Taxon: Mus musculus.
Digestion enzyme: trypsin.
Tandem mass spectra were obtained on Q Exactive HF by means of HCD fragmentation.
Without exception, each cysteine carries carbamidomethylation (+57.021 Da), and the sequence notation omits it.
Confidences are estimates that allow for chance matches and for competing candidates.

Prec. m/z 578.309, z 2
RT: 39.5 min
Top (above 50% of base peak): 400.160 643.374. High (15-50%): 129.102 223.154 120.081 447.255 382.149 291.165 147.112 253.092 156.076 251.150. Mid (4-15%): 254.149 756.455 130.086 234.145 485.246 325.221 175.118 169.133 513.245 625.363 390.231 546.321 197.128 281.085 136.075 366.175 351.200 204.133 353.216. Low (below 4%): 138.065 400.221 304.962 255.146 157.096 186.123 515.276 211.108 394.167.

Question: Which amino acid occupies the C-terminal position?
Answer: That is lysine (K).

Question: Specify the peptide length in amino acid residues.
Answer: 11 residues long.

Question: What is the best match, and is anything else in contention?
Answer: FDHIPVGVGSK (prob. 99%)

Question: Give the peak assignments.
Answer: [(147.112, "y1"), (234.145, "y2"), (291.165, "y3"), (390.231, "y4"), (447.255, "y5"), (546.321, "y6"), (643.374, "y7"), (756.455, "y8"), (400.160, "b3"), (513.245, "b4"), (129.102, "y1-H2O"), (130.086, "y1-NH3"), (625.363, "y7-H2O"), (382.149, "b3-H2O"), (485.246, "a4"), (157.096, "internal-VG"), (169.133, "internal-PV-CO"), (197.128, "internal-PV"), (223.154, "internal-HI-CO"), (251.150, "internal-HI"), (253.092, "internal-DH"), (254.149, "internal-PVG"), (353.216, "internal-PVGV"), (366.175, "internal-DHI"), (120.081, "imm(F)")]

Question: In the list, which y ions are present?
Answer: y1, y2, y3, y4, y5, y6, y7 and y8.

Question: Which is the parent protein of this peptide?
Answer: RNA-splicing ligase RtcB homolog (Rtcb, Q99LF4), residues 148 to 158.